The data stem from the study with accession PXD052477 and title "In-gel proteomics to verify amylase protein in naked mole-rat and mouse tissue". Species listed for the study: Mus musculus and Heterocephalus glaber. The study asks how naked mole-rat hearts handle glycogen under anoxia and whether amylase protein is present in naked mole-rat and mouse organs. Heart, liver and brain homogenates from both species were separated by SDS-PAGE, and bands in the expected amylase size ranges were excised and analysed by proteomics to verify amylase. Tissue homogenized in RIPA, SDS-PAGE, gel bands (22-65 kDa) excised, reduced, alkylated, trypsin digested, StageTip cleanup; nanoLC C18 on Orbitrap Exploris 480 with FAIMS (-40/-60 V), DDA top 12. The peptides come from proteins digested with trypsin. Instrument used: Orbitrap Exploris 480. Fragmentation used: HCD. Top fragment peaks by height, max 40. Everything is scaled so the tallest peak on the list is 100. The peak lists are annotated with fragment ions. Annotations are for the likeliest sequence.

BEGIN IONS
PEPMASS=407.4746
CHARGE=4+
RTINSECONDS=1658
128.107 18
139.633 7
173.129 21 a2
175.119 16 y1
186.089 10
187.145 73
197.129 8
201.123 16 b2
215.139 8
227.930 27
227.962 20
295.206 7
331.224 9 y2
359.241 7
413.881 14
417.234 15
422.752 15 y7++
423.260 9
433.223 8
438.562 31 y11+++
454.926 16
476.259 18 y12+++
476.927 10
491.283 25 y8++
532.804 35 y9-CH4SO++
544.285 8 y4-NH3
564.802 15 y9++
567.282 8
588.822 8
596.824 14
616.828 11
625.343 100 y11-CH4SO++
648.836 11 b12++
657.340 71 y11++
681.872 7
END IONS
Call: VTLGQM(ox)HGLLTERR
How sure: 0.99
Close rivals: none in contention
Molecular formula: C68H119N23O21S; Calculated mass: 1625.8672 Da; Share of listed intensity explained: 56%; Bond coverage: 7 of 13; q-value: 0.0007